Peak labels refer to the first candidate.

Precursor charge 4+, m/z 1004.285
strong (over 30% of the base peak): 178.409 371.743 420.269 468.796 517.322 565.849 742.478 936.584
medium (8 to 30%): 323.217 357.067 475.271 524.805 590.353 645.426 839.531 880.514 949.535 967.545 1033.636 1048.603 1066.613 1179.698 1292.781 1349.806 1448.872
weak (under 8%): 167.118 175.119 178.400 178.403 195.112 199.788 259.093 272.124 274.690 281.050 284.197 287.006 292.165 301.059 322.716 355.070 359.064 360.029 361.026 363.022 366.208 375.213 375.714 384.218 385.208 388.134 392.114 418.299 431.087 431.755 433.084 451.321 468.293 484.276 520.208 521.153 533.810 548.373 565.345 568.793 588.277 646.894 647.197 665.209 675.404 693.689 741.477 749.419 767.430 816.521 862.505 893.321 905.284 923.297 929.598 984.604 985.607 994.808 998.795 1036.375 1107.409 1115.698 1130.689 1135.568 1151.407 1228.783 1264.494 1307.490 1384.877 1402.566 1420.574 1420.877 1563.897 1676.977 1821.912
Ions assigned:
  451.321 y1 +K(tmtpro)
  548.373 y2 +P
  274.690 y2^2
  645.426 y3 +P
  323.217 y3^2
  742.478 y4 +P
  371.743 y4^2
  839.531 y5 +P
  420.269 y5^2
  936.584 y6 +P
  468.796 y6^2
  1033.636 y7 +P
  517.322 y7^2
  1130.689 y8 +P
  565.849 y8^2
  418.299 b1 +(tmtpro)-I
  767.430 b4 +M(ox)TT
  880.514 b5 +L
  967.545 b6 +S
  1066.613 b7 +V
  1179.698 b8 +L
  1292.781 b9 +L
  1349.806 b10 +G
  1448.872 b11 +V
  1563.897 b12 +D
  1676.977 b13 +L
  749.419 b4-H2O
  862.505 b5-H2O
  949.535 b6-H2O
  1048.603 b7-H2O
  1115.698 b8-CH4SO
  1228.783 b9-CH4SO
  1384.877 b11-CH4SO
  1420.877 a11
  167.118 int. PP-CO
  195.112 int. PP
  259.093 int. EE
  272.124 int. GVD
  284.197 int. LLG
  292.165 int. PPP
  385.208 int. LGVD
  388.134 int. EEE
  392.114 int. M(ox)DE
  521.153 int. M(ox)DEE
Call: (tmtpro)-IM(ox)TTLSVLLGVDLGSM(ox)DEEEEIATPPPPPPPK(tmtpro) [almost certain]
Mods: a TMTpro tag on the N-terminus, oxidation on M2, oxidation on M16 and a TMTpro tag on K32 | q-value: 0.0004 | From protein: Stress-induced-phosphoprotein 1 (STIP1, P31948) | Location: 175-206 | Order taken from the database: M2-T4, G14-T24

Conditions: The biological material was derived from Homo sapiens. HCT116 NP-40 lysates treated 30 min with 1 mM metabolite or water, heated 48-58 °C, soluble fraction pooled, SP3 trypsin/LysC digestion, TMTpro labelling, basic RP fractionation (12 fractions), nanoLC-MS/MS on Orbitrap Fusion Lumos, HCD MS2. Sample conditions: strain: HCT116; material: cell lysate; extract: soluble fraction after 48-58 °C heat gradient; multiplexed treatments: water control, O-acetyl-ADP-ribose, ADP-ribose, nicotinamide, NAD, AMP (1 mM each). Peptides were produced with trypsin as the protease. Data were collected with HCD fragmentation on Orbitrap Fusion Lumos.